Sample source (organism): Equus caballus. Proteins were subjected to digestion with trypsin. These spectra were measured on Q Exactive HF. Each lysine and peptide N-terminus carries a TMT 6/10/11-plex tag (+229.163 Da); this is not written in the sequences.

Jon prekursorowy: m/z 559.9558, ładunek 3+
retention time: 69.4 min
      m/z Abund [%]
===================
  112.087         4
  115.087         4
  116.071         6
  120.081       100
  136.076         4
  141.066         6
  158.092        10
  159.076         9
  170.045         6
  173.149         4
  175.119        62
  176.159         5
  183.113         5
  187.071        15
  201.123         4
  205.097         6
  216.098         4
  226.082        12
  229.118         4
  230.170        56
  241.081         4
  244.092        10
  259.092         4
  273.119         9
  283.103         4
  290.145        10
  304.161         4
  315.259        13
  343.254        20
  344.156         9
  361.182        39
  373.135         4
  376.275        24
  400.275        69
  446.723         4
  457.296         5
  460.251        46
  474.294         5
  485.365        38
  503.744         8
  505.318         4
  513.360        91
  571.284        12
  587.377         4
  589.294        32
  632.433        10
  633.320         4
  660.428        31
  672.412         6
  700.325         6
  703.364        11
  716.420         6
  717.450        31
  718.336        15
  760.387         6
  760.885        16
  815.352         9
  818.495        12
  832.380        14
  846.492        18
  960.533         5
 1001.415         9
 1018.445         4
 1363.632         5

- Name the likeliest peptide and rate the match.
  IGIFGENEEVADR
Match probability: 0.99

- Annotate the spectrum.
  120.081 = imm. F; 513.360 = b3; 400.275 = b2; 175.119 = y1; 230.170 = intact tag; 460.251 = y4; 361.182 = y3; 485.365 = a3; 589.294 = y5; 660.428 = b4; 717.450 = b5; 343.254 = b1; 846.492 = b6; 187.071 = GE internal; 718.336 = y6; 832.380 = y7; 315.259 = a1; 818.495 = a6; 571.284 = y5-18; 226.082 = EN-18 internal; 290.145 = y2; 244.092 = EN internal; 158.092 = y1-17; 632.433 = a4; 344.156 = y3-17; 815.352 = y7-17; 273.119 = y2-17; 159.076 = GE-28 internal; 1001.415 = y9-17; 700.325 = y6-18; 205.097 = FG internal; 960.533 = b7; 1018.445 = y9; 373.135 = ENE internal; 241.081 = EE-18 internal; 229.118 = EV internal; 201.123 = EV-28 internal; 259.092 = EE internal; 216.098 = EN-28 internal; 112.087 = imm. R-17

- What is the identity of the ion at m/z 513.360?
  m/z 513.360 is b3: the first 3 residues (IGI), charge 1+.

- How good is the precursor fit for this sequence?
  That is an error of -7.0 ppm, since the calculated m/z is 559.9597.

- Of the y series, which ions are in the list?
  y1, y2, y3, y4, y5, y6, y7 and y9.

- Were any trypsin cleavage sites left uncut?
  No site was missed.